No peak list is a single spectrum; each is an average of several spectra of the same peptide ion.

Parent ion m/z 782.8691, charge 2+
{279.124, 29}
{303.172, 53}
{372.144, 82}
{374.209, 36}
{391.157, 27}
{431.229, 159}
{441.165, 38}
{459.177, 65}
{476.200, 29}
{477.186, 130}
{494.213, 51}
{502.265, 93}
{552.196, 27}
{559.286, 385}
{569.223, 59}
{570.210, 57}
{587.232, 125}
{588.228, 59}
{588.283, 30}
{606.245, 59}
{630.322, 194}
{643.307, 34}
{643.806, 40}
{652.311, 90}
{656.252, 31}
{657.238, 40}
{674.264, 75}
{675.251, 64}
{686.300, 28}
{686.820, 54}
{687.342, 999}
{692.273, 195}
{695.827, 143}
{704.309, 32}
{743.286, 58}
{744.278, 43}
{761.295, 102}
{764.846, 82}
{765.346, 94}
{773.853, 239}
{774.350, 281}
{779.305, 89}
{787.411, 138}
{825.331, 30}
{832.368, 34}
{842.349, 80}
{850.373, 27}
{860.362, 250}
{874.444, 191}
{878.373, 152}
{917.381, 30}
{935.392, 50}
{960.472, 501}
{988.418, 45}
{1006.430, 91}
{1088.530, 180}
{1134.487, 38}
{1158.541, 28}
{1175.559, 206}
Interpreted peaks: y3 303.17 | b4-18 372.14 | y4 374.21 | y5 431.23 | b5-18 459.18 | b5 477.19 | y6 502.27 | y7 559.29 | b6-18 587.23 | b6-18 isotope 588.23 | y14(2+) 588.28 | y8 630.32 | y15-18(2+) 643.31 | y15-18(2+) isotope 643.81 | y15(2+) 652.31 | b7-18 674.26 | b7-17 675.25 | y16-18(2+) 686.82 | y9 687.34 | b7 692.27 | y16(2+) 695.83 | b8-18 761.30 | parent-18(2+) 773.85 | parent-17(2+) 774.35 | b8 779.31 | a9 850.37 | b9-18 860.36 | b9 878.37 | b10-18 917.38 | b10 935.39 | y12 960.47 | b11-18 988.42 | b11 1006.43 | y13 1088.53 | b13 1134.49 | y14-17 1158.54 | y14 1175.56
Peptide candidates:
1. SSSQSQSSVGAGAGAGAR (very high)
Residues the ladder does not order: G16-R18

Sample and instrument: In terms of species, the sample is from Zea mays. Fragmentation was carried out by CID.